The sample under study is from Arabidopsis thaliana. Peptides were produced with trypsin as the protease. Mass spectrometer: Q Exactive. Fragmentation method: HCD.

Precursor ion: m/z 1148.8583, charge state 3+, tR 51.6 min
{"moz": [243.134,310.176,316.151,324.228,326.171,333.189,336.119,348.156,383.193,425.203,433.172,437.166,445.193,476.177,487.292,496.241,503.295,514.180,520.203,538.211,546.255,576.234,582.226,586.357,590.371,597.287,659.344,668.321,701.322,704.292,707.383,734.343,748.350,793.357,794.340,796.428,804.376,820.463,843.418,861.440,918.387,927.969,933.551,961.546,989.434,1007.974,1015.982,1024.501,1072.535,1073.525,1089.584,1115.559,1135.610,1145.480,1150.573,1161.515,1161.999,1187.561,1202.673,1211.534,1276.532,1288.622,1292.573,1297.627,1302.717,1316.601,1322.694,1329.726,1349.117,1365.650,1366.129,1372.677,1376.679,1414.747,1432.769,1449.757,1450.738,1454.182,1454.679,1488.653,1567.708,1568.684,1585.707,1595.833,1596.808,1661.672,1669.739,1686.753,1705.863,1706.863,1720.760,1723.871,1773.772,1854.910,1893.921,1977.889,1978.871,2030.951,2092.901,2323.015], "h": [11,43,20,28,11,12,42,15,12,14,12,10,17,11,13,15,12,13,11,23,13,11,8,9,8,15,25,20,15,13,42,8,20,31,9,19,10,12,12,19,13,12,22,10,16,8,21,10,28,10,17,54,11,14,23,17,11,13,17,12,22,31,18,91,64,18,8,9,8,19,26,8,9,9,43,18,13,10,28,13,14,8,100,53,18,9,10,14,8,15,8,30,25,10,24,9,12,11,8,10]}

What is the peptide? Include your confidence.
TTYGDPLIYVTENGFSTPGDEDFEKATADYK [99%]

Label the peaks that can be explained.
310.18 -> y2 | 425.20 -> y3 | 496.24 -> y4 | 597.29 -> y5 | 668.32 -> y6 | 796.43 -> y7 | 1072.54 -> y9 | 1187.56 -> y10 | 1316.60 -> y11 | 1488.65 -> y13 | 1585.71 -> y14 | 793.36 -> y14++ | 1686.75 -> y15 | 1773.77 -> y16 | 1977.89 -> y18 | 989.43 -> y18++ | 1161.52 -> y21++ | 1292.57 -> y23++ | 1349.12 -> y24++ | 1454.18 -> y26++ | 538.21 -> b5 | 748.35 -> b7 | 861.44 -> b8 | 1024.50 -> b9 | 1567.71 -> y14-H2O | 1568.68 -> y14-NH3 | 1669.74 -> y15-NH3 | 348.16 -> b3-H2O | 520.20 -> b5-H2O | 843.42 -> b8-H2O | 324.23 -> int PLI | 326.17 -> int DPL | 336.12 -> int YGD | 383.19 -> int GDPL | 433.17 -> int YGDP | 437.17 -> int TYGD | 487.29 -> int PLIY | 514.18 -> int PGDED | 586.36 -> int PLIYV | 1454.68 -> y26++ M+1

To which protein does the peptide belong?
Myrosinase 1 (TGG1, P37702), residues 409 to 439; number of other genes with the same peptide: 2.

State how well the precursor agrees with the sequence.
Against the calculated m/z of 1148.8596, the error is -1.1 ppm.

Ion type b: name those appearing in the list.
b5, b7, b8 and b9.